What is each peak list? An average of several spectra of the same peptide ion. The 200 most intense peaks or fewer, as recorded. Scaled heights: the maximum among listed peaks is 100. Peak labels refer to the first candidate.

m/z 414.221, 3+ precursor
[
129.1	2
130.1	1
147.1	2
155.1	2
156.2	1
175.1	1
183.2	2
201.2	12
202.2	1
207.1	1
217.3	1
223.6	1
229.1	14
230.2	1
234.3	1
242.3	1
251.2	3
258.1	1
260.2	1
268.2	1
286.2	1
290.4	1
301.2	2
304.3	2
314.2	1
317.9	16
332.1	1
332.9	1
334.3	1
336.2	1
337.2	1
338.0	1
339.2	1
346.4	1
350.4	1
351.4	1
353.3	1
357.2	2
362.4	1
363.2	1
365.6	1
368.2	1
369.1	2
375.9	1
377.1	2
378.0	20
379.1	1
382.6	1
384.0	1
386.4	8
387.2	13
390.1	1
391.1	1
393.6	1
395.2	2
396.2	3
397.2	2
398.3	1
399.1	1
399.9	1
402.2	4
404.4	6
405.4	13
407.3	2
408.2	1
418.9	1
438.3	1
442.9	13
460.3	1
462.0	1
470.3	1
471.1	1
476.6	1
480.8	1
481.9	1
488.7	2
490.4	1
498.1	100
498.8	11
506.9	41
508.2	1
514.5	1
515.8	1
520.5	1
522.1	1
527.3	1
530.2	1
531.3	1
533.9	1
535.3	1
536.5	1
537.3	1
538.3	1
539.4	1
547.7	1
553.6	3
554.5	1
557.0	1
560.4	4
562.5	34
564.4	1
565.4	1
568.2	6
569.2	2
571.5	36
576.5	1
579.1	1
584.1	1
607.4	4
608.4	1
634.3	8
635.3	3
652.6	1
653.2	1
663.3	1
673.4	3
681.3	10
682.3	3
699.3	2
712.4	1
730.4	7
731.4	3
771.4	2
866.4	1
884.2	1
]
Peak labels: 147.1: y(1) +K; 634.3: y(5); 317.9: y(5)²⁺; 771.4: y(6) +H; 386.4: y(6)²⁺; 442.9: y(7)²⁺ +L; 506.9: y(8)²⁺ +Q; 571.5: y(9)²⁺ +E; 229.1: b(2) +VE; 607.4: b(5) +QLH; 129.1: y(1)-H2O; 562.5: y(9)-H2O²⁺; 201.2: a(2); 608.4: b(5) 13C; 635.3: y(5) 13C
Peptide: VEQLHPFGWK [99%]
Mods: none; Monoisotopic mass: 1239.6400 Da; Matched intensity: 40%; Source protein: 2-oxoglutarate dehydrogenase, mitochondrial (kgd1, O74378); Species: Schizosaccharomyces pombe; Residues the ladder does not order: P6-W9

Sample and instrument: The sample under study is from Schizosaccharomyces pombe. Fragmentation type: CID. Fragment masses are of low resolution, good to about 0.5 m/z.